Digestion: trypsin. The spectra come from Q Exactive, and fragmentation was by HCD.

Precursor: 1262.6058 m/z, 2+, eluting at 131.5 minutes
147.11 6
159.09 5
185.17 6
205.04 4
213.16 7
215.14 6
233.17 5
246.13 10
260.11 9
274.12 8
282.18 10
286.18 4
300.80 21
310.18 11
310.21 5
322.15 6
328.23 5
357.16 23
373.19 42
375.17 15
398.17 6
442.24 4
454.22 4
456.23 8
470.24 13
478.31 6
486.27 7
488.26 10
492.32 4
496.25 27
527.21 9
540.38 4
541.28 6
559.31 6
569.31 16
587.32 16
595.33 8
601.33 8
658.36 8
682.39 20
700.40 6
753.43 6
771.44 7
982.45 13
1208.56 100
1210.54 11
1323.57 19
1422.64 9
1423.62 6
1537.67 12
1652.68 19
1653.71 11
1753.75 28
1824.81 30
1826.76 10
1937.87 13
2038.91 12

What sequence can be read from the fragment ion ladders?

Charge 2+ and m/z 1262.6058 put the neutral mass of the precursor at 2523.197 Da.

y series from the C-terminal end, starting value H2O + H+ (19.018):
y1 147.11: +128.09 = K
y2 310.18: +163.07 = Y
y3 496.25: +186.07 = W
y4 595.33: +99.08 = V
y 982.45: +387.12 = a gap that this step does not resolve
y 1208.56: +226.11 = a gap consistent with E + P
y 1323.57: +115.01 = D
y 1422.64: +99.07 = V
y 1537.67: +115.03 = D
y 1652.68: +115.01 = D
y 2038.91: +386.23 = a gap that this step does not resolve
Taking the last y ion from MH+ leaves 485.29 = a gap that this step does not resolve

b series from the N-terminal end, starting value H+ (1.007):
b2 213.16: +212.15 = a gap consistent with L/I + V
b3 373.19: +160.03 = C(+57.02)
b4 486.27: +113.08 = L/I
b5 587.32: +101.05 = T
b6 700.40: +113.08 = L/I
b7 771.44: +71.04 = A

Between the cleavages of b 771.44 and y 1652.68, by the precursor mass: 101.09 = T

The steps fix [212.15]C[Carbamidomethyl]LTLATDDVD[226.11][387.12]VWYK, where a mass stands for residues that they leave open. L = Leu or Ile.

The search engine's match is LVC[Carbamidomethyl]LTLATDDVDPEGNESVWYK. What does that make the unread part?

LV accounts for the 212.15 gap (calc. 212.152).
PE accounts for the 226.11 gap (calc. 226.095).
GNES accounts for the 387.12 gap (calc. 387.139).
The peptide's calculated mass is 2523.184 Da.

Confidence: secure
Fragment assignments:
m/z 147.11: y1
m/z 310.18: y2
m/z 496.25: y3
m/z 595.33: y4
m/z 982.45: y8
m/z 1208.56: y10
m/z 1323.57: y11
m/z 1422.64: y12
m/z 1537.67: y13
m/z 1652.68: y14
m/z 1753.75: y15
m/z 1824.81: y16
m/z 1937.87: y17
m/z 2038.91: y18
m/z 213.16: b2
m/z 373.19: b3
m/z 486.27: b4
m/z 587.32: b5
m/z 700.40: b6
m/z 771.44: b7
m/z 569.31: b5-H2O
m/z 682.39: b6-H2O
m/z 753.43: b7-H2O
m/z 185.17: a2
m/z 215.14: LT internal
m/z 246.13: C[Carbamidomethyl]L-CO internal
m/z 260.11: VC[Carbamidomethyl] internal
m/z 274.12: C[Carbamidomethyl]L internal
m/z 357.16: C[Carbamidomethyl]LT-H2O internal
m/z 375.17: C[Carbamidomethyl]LT internal
m/z 398.17: PEGN internal
m/z 527.21: PEGNE internal
m/z 159.09: Imm-W